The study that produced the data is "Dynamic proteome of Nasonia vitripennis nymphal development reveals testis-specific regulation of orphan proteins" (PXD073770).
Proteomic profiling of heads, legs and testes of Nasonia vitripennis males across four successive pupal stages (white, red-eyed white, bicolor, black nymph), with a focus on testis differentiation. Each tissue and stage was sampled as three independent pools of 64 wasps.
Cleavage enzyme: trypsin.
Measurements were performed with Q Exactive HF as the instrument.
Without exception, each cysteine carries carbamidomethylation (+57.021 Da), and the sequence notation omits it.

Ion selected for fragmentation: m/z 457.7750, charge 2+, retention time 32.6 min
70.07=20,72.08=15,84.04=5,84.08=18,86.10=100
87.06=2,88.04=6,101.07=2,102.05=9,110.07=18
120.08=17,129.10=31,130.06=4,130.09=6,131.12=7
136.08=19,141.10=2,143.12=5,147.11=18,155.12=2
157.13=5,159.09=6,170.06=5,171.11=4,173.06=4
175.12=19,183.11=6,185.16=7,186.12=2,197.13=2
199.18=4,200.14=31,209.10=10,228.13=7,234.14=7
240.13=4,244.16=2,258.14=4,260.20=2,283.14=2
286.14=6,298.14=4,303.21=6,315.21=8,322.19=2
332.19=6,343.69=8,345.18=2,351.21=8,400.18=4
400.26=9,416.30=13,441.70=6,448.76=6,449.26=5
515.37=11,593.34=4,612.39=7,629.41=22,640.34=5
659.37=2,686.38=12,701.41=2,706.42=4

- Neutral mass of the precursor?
  It is 913.535 Da, since (m/z − 1.00728) × 2 gives that value.

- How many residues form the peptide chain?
  It contains 8 residues.

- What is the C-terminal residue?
  That is arginine (R).

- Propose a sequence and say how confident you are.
  DGLNVLKR
ID confidence: 99%
Lower-ranked matches: none close

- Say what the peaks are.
  86.10 L/I immonium
200.14 internal LN-CO
629.41 y(5)
175.12 y(1)
84.08 K-NH3 immonium
72.08 V immonium
416.30 y(3)
515.37 y(4)
400.26 y(7)^2
315.21 y(5)^2
228.13 internal LN
88.04 a(1)
303.21 y(2)
286.14 b(3)
448.76 parent-H2O^2
143.12 internal GL-CO
449.26 parent-NH3^2
171.11 internal GL
400.18 b(4)
173.06 b(2)
258.14 a(3)
87.06 N immonium

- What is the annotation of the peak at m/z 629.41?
  The annotation at m/z 629.41 is y(5), which stands for the last 5 residues (NVLKR), charge 1+.

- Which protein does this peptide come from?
  L-type lectin-like domain-containing protein (A0A7M7QLK1), residues 443 to 450.